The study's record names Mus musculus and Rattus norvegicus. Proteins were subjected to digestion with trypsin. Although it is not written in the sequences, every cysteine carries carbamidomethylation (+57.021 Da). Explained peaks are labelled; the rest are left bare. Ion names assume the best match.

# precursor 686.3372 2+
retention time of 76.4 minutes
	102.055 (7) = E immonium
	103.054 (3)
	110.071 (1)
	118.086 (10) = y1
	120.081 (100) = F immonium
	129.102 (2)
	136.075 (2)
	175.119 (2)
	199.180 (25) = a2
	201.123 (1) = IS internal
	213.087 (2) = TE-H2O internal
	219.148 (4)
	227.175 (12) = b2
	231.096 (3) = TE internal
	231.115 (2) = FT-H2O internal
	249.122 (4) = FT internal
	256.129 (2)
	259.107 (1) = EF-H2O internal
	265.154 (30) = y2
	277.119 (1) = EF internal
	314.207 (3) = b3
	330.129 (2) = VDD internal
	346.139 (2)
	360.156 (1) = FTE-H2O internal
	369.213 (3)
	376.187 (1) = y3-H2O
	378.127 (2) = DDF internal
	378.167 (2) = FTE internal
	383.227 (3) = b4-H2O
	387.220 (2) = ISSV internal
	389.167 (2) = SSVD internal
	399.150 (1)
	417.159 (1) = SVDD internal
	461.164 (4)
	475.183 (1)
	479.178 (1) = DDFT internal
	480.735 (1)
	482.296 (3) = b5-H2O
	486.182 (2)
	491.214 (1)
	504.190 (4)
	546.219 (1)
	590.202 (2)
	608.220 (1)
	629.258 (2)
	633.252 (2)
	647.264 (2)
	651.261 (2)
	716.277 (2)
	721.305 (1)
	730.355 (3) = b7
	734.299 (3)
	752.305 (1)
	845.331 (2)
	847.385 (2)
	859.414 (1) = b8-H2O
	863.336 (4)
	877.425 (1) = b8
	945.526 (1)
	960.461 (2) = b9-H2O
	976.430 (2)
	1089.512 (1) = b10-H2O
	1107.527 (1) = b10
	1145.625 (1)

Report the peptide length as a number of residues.
Its length is 12 residues.

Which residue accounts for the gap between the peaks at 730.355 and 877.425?
Taking the difference yields 147.070, in agreement with phenylalanine (F), residue mass 147.068.

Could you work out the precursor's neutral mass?
By the relation M = (m/z − 1.00728) × 2, M is 1370.660 Da.

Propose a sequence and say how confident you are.
* LISSVDDFTEFV [99%]

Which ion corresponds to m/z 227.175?
The peak at m/z 227.175 is assigned to b2, which represents the first 2 residues (LI), charge 1+.

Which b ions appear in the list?
b2, b3, b7, b8 and b10.

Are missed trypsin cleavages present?
No missed cleavages.

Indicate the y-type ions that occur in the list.
y1 and y2.